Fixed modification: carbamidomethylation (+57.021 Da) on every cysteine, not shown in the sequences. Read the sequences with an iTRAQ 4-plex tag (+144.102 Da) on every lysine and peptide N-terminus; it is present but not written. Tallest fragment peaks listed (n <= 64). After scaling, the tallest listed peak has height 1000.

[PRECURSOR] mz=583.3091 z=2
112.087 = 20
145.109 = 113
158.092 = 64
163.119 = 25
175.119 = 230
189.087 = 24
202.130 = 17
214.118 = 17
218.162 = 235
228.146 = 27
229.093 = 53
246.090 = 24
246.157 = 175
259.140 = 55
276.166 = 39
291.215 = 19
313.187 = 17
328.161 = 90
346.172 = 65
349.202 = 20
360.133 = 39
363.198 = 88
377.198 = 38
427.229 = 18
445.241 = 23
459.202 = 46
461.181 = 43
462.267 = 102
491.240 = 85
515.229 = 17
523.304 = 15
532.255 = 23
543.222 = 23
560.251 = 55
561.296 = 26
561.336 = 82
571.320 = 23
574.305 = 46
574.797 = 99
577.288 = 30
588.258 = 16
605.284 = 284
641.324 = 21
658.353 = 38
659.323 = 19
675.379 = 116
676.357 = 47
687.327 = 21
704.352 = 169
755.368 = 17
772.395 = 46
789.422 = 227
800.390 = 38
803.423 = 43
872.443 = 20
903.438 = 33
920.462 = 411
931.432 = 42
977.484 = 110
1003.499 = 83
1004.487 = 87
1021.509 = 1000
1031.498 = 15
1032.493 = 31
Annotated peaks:
mz,ion
175.119,y1
276.166,y2
363.198,y3
462.267,y4
561.336,y5
675.379,y6
789.422,y7
920.462,y8
246.157,b1
377.198,b2
491.240,b3
605.284,b4
704.352,b5
803.423,b6
158.092,y1-NH3
259.140,y2-NH3
346.172,y3-NH3
445.241,y4-NH3
658.353,y6-NH3
772.395,y7-NH3
903.438,y8-NH3
588.258,b4-NH3
687.327,b5-NH3
872.443,b7-H2O
218.162,a1
349.202,a2
577.288,a4
676.357,a5
574.305,precursor-H2O^2+
574.797,precursor-NH3^2+
189.087,int(ST)
214.118,int(NV)
229.093,int(NN)
246.090,int(MN)
313.187,int(NVV)
328.161,int(NNV)
360.133,int(MNN)
427.229,int(NNVV)
459.202,int(MNNV)
112.087,imm(R-NH3)
145.109,whole tag
Proposed peptide: TMNNVVSTR
Match confidence: 99%
Mods: only the fixed ones | Formula: C44[13C]3H84N15[15N]O16S | Calculated mass: 1164.6043 Da | Precursor mass error: -0.6 ppm | Source protein: Fatty acid-binding protein 9 (Fabp9, O08716) | Residues: 119-127 | Peptide ends: one end was not made by the enzyme | Order taken from the database: none

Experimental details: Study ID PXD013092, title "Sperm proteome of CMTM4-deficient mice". The analysed material came from Mus musculus. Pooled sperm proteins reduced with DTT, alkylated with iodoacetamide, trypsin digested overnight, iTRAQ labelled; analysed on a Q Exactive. Sample conditions: material: sperm; itraq mix: Cmtm4 knockout and wild type. Digestion was done with trypsin. The instrument in this experiment was Q Exactive.